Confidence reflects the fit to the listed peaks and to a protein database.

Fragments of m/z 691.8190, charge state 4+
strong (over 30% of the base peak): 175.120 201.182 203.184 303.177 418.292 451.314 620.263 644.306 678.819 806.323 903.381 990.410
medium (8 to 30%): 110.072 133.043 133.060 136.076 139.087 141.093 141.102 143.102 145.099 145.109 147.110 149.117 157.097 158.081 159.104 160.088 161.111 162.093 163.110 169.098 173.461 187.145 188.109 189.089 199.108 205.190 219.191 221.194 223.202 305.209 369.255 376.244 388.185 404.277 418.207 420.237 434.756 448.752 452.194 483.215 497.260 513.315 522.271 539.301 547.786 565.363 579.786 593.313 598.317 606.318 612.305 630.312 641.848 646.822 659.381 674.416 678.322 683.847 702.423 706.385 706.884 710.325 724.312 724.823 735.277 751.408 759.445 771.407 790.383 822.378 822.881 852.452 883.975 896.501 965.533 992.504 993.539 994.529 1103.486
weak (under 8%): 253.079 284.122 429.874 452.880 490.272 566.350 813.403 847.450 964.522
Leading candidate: (itraq8)-LFHGHM(ox)DEC(cam)LTISPADSDDQR
Est. probability: 0.99
Monoisotopic mass: 2763.2535 Da | Intensity explained: 39% | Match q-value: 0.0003 | Precursor neutral mass: 2763.247 Da | Stretches of unproven order: L10-T11, S17-D18
Marked peaks: 175.120 is y1; 303.177 is y2; 418.207 is y3; 620.263 is y5; 735.277 is y6; 806.323 is y7; 903.381 is y8; 452.194 is y8^2; 990.410 is y9; 1103.486 is y10; 418.292 is b1; 565.363 is b2; 702.423 is b3; 759.445 is b4; 896.501 is b5; 448.752 is b5^2; 522.271 is b6^2; 579.786 is b7^2; 644.306 is b8^2; 429.874 is b8^3; 724.312 is b9^2; 483.215 is b9^3; 822.378 is b11-H2O^2; 674.416 is a3; 284.122 is internal-PAD; 110.072 is immonium H; 133.043 is immonium C(cam); 822.881 is b11-H2O^2 iso1

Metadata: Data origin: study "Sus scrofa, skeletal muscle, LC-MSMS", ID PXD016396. The specimen is from Sus scrofa domesticus. Proteolytic enzyme: trypsin. MS/MS on Orbitrap Fusion, fragmentation by HCD.